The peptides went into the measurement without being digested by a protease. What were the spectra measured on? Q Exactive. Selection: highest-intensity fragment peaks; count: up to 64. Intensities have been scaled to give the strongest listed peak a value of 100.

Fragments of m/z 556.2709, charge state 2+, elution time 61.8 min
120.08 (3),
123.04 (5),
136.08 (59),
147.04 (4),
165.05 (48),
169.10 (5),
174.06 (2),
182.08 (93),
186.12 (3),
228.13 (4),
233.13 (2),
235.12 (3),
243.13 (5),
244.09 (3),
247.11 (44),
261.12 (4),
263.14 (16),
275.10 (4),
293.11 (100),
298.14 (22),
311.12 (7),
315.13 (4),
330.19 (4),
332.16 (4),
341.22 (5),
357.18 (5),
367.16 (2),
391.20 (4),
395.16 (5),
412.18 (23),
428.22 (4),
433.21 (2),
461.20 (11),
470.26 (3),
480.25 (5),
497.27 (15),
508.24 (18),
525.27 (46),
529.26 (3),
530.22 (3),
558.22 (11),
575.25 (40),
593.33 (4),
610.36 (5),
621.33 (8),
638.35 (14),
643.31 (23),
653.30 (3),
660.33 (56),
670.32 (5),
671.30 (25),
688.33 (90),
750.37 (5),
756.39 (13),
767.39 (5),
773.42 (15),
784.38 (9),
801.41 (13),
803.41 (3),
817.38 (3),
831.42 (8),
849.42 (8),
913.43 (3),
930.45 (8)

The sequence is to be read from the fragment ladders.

The precursor appears at m/z 556.2709 with charge 2+; its neutral mass is 1110.527 Da.

b ions in order from the N-terminus, measured from a proton (1.007):
b2 261.12: +260.11 = perhaps L/I + M(+15.99), or P + Y (order unknown)
b3 332.16: +71.04 = A
b4 461.20: +129.04 = E
b5 575.25: +114.05 = N
b6 688.33: +113.08 = L/I
b7 801.41: +113.08 = L/I
b8 930.45: +129.04 = E
Difference between MH+ less water and the last b ion: 163.07 = Y

So far the sequence reads [260.11]AENLLEY, with masses in place of the unread parts. L = Leu or Ile.

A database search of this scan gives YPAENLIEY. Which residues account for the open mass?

260.11 Da is YP, whose residues add up to 260.116.
The whole peptide comes to 1110.523 Da, against 1110.527 measured.

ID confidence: 99%
Peaks accounted for: 136.08 Y immonium | 169.10 int. PA | 182.08 y1 | 228.13 int. NL | 233.13 a2 | 243.13 int. IE | 244.09 int. EN | 261.12 b2 | 293.11 y2-H2O | 298.14 int. PAE | 311.12 y2 | 315.13 int. AEN | 332.16 b3 | 341.22 int. NLI | 357.18 int. ENL | 412.18 int. PAEN | 428.22 int. AENL | 433.21 a4 | 461.20 b4 | 470.26 int. ENLI | 525.27 int. PAENL | 558.22 b5-NH3 | 575.25 b5 | 638.35 int. PAENLI | 660.33 a6 | 670.32 b6-H2O | 671.30 b6-NH3 | 688.33 b6 | 773.42 a7 | 784.38 b7-NH3 | 801.41 b7 | 913.43 b8-NH3 | 930.45 b8